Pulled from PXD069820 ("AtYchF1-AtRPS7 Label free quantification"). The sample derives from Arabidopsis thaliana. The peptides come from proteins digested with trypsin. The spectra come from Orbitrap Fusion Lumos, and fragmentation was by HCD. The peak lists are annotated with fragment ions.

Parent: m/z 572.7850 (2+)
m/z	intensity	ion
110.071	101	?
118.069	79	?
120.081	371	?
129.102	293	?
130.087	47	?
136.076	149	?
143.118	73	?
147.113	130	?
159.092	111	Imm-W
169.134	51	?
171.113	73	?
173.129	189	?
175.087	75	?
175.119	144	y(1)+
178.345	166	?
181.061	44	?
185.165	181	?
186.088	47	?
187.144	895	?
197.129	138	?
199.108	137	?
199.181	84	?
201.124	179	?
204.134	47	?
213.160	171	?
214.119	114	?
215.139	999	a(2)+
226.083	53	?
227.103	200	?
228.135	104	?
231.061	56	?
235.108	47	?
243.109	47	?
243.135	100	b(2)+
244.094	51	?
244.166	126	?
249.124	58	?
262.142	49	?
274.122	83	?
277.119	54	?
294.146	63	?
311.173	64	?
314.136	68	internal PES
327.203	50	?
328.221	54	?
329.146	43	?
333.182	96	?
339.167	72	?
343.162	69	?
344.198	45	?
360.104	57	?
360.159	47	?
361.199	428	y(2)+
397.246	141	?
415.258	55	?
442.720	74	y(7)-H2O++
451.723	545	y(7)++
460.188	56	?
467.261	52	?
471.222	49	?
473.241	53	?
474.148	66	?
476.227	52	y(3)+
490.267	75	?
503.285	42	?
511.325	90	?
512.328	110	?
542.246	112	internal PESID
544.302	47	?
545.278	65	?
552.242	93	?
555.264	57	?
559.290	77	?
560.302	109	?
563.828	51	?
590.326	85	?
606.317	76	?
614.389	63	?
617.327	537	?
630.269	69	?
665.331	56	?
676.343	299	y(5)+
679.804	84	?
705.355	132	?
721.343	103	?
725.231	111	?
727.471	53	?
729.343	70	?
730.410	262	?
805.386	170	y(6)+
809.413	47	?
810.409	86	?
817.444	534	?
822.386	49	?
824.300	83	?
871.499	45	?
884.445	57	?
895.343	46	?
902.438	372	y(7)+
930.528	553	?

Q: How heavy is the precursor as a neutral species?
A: From (m/z − 1.00728) × 2 we get 1143.555 Da.

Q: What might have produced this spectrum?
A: ELPESIDWR 99%